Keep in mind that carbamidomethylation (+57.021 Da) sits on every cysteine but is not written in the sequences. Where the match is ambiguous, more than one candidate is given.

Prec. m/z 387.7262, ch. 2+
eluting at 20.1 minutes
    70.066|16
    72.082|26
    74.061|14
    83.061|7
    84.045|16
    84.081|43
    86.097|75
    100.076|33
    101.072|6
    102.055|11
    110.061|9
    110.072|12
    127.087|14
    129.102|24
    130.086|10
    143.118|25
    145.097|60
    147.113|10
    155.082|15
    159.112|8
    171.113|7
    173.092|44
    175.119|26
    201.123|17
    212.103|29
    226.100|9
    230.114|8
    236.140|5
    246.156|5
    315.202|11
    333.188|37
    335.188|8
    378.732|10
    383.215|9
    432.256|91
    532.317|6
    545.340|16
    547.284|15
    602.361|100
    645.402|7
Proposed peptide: ATGIVSAR
Match probability: 0.99
Modified residues: none | Elemental formula: C32H59N11O11 | Monoisotopic mass: 773.4396 Da | Error: -2.2 ppm | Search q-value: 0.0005 | Neutral mass: 773.438 Da | Stretches of unproven order: A1-T2
Explained peaks:
    70.066|16 "?"
    72.082|26 "imm. V"
    74.061|14 "imm. T"
    83.061|7 "?"
    84.045|16 "?"
    84.081|43 "?"
    86.097|75 "imm. L/I"
    100.076|33 "?"
    101.072|6 "?"
    102.055|11 "?"
    110.061|9 "?"
    110.072|12 "?"
    127.087|14 "?"
    129.102|24 "?"
    130.086|10 "?"
    143.118|25 "internal-GI-CO"
    145.097|60 "a2"
    147.113|10 "?"
    155.082|15 "b2-H2O"
    159.112|8 "?"
    171.113|7 "internal-GI"
    173.092|44 "b2"
    175.119|26 "y1"
    201.123|17 "?"
    212.103|29 "b3-H2O"
    226.100|9 "?"
    230.114|8 "b3"
    236.140|5 "?"
    246.156|5 "y2"
    315.202|11 "?"
    333.188|37 "y3"
    335.188|8 "?"
    378.732|10 "?"
    383.215|9 "?"
    432.256|91 "y4"
    532.317|6 "?"
    545.340|16 "y5"
    547.284|15 "?"
    602.361|100 "y6"
    645.402|7 "?"

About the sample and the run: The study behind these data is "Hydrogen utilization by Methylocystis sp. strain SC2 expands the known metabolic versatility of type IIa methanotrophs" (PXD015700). Sample from Methylocystis hydrogenophila. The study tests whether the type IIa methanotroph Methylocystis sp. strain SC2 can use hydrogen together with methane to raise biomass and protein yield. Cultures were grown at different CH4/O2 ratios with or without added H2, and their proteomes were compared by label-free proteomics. Recorded for this sample: strain: SC2; material: cells. Digestion was done with trypsin. Spectra from Q Exactive.